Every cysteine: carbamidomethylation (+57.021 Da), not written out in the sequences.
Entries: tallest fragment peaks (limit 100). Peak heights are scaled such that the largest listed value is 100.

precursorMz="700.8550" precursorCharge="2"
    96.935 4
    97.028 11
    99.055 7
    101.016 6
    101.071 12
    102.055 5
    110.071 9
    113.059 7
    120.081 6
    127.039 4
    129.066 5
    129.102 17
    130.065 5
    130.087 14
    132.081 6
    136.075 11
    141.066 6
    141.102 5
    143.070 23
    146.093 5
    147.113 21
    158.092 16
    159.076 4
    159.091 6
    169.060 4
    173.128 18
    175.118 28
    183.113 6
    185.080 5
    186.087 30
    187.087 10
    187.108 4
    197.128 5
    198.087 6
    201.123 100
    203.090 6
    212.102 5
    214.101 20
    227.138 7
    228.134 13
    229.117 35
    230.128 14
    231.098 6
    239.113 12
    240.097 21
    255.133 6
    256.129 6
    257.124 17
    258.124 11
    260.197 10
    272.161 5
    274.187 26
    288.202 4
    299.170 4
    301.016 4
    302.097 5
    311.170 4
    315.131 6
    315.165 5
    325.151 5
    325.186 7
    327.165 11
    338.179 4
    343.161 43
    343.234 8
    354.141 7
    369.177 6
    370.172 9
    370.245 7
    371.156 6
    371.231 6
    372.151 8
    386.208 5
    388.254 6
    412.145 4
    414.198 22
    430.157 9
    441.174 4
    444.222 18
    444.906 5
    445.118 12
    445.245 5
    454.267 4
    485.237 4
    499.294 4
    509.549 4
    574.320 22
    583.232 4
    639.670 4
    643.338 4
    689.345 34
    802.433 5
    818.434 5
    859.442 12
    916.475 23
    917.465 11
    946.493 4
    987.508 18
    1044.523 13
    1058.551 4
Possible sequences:
#1 DINAAGGIN[Deamidated]GEQIK, probability 0.99
Mods: deamidation on N9
Elemental formula: C58H97N17O23
Cleavages seen: 12 of 13
Observed mass: 1399.695 Da
What each peak is: [(147.113, "y1"), (260.197, "y2"), (388.254, "y3"), (574.320, "y5"), (689.345, "y6"), (802.433, "y7"), (859.442, "y8"), (916.475, "y9"), (987.508, "y10"), (1058.551, "y11"), (643.338, "y13++"), (229.117, "b2"), (343.161, "b3"), (414.198, "b4"), (485.237, "b5"), (129.102, "y1-H2O"), (130.087, "y1-NH3"), (370.245, "y3-H2O"), (371.231, "y3-NH3"), (499.294, "y4-H2O"), (325.151, "b3-H2O"), (201.123, "a2"), (315.165, "a3"), (186.087, "internal-AGG"), (228.134, "internal-GGI"), (257.124, "internal-NAA"), (299.170, "internal-INA"), (302.097, "internal-N[Deamidated]GE"), (315.131, "internal-GEQ"), (430.157, "internal-N[Deamidated]GEQ"), (101.071, "immonium Q"), (102.055, "immonium E")]

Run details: Digestion: trypsin. Setup: Q Exactive, HCD.